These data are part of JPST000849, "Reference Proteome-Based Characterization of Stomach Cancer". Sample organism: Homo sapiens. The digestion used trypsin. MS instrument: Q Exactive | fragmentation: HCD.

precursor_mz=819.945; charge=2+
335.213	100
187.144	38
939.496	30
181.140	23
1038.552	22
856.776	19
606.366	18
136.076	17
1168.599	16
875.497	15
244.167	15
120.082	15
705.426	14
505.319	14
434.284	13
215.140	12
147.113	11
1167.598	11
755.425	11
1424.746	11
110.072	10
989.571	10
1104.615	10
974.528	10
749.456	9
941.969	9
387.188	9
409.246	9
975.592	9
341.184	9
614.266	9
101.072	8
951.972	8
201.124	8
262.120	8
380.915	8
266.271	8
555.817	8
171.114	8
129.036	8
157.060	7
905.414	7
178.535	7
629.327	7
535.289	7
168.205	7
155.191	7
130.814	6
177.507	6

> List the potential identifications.
TLSGLEVSM(ox)VTAVPGR(+6), 0.99

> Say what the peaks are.
171.114  int. GL
181.140  y1
187.144  a2
201.124  int. LS
215.140  b2
335.213  y3
341.184  b4-H2O
387.188  int. SGLE
434.284  y4
505.319  y5
606.366  y6
705.426  y7
875.497  y9-CH4SO
939.496  y9
1038.552  y10
1167.598  y11
1424.746  y14

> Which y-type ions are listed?
y1, y3, y4, y5, y6, y7, y9, y10, y11 and y14.